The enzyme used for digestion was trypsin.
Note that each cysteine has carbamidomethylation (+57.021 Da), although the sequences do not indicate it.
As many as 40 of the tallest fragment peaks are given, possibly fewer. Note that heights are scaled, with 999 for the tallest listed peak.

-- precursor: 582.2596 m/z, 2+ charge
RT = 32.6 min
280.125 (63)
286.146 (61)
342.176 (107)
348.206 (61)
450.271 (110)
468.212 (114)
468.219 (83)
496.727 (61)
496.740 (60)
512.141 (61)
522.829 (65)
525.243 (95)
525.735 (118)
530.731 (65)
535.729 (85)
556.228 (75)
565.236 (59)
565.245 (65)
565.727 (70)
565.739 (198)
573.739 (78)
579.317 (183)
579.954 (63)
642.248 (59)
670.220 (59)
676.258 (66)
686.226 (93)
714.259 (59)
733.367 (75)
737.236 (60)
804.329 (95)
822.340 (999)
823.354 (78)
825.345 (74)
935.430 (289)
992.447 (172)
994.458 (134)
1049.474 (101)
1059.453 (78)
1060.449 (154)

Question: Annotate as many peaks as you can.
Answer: b4 = 342.176, y4 = 450.271, y7 2+ = 468.219, y8 2+ = 496.727, y9 2+ = 525.243, p-NH3 2+ = 573.739, y5 = 579.317, b6 = 714.259, y6-H2O = 804.329, y6 = 822.340, y7 = 935.430, y8 = 992.447, y9 = 1049.474

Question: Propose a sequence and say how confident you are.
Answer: NGGIY[+79.9663]EGVFK
Chance of being right: 99%

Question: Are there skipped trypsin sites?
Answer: Missed sites: 0.

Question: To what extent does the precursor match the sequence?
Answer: Since the calculated m/z is 582.2603, the error works out to -1.2 ppm.